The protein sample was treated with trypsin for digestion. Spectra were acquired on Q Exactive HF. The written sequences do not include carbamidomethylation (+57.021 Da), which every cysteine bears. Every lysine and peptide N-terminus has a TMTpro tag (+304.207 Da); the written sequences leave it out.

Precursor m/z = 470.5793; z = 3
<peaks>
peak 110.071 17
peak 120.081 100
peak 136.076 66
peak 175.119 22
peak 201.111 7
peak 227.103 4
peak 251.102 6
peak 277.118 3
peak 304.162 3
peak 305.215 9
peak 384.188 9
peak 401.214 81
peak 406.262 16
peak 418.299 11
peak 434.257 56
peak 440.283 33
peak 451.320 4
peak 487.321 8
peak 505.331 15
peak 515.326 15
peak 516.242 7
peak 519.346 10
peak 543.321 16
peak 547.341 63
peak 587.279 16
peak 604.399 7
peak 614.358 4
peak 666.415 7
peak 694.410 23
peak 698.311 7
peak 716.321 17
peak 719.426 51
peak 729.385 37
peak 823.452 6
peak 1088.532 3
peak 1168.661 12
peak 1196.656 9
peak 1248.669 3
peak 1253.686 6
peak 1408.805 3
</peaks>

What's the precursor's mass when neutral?
From (m/z − 1.00728) × 3 we get 1408.716 Da.

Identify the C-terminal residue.
R (arginine).

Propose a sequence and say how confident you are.
ELFEADPER (0.99)

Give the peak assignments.
immonium F 120.081, y1 175.119, y3²⁺ 201.111, internal-PE 227.103, internal-FE 277.118, y2 304.162, cleaved tag 305.215, y3-NH3 384.188, y3 401.214, a1 406.262, b1 434.257, y4 516.242, a2 519.346, b2 547.341, y5 587.279, a3 666.415, b3 694.410, y6-H2O 698.311, y6 716.321, b4 823.452

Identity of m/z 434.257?
The peak at m/z 434.257 is b1: the first residue (E), charge 1+.

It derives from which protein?
Glucose-6-phosphate isomerase (Gpi, Q6P6V0), residues 28 to 36.

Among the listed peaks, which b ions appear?
b1, b2, b3 and b4.

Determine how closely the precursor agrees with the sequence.
Calculation gives m/z 470.5792, hence an error of +0.1 ppm.